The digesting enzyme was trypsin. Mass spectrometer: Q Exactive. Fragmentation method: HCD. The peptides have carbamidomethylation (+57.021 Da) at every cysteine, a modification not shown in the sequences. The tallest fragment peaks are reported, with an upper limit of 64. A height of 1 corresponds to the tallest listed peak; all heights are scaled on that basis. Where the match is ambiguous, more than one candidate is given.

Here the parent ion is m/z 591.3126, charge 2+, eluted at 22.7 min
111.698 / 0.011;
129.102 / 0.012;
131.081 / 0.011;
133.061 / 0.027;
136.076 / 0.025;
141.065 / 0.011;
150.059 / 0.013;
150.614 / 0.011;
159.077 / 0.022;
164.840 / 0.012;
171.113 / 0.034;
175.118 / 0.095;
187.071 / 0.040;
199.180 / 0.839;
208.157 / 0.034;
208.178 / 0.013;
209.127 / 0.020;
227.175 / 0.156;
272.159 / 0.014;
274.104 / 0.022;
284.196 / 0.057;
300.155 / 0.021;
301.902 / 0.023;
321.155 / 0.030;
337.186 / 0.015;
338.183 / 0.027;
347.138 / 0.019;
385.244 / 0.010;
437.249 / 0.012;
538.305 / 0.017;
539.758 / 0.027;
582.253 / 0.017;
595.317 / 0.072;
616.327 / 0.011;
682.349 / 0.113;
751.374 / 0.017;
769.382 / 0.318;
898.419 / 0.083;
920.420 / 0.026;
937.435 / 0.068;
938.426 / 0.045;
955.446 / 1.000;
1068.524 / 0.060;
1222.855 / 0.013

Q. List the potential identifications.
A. {"LIGESSGTVYR": "99%"}

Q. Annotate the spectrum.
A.
131.081 → int. GT-CO
136.076 → Imm-Y
141.065 → int. GT-H2O
159.077 → int. GT
171.113 → int. IG
175.118 → y1
187.071 → int. GE
199.180 → a2
227.175 → b2
274.104 → int. GES
284.196 → b3
300.155 → int. IGE
321.155 → y2-NH3
338.183 → y2
437.249 → y3
595.317 → y5
682.349 → y6
751.374 → y7-H2O
769.382 → y7
898.419 → y8
937.435 → y9-H2O
938.426 → y9-NH3
955.446 → y9
1068.524 → y10

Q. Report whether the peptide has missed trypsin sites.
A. No missed cleavages.

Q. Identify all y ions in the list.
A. y1, y2, y3, y5, y6, y7, y8, y9 and y10.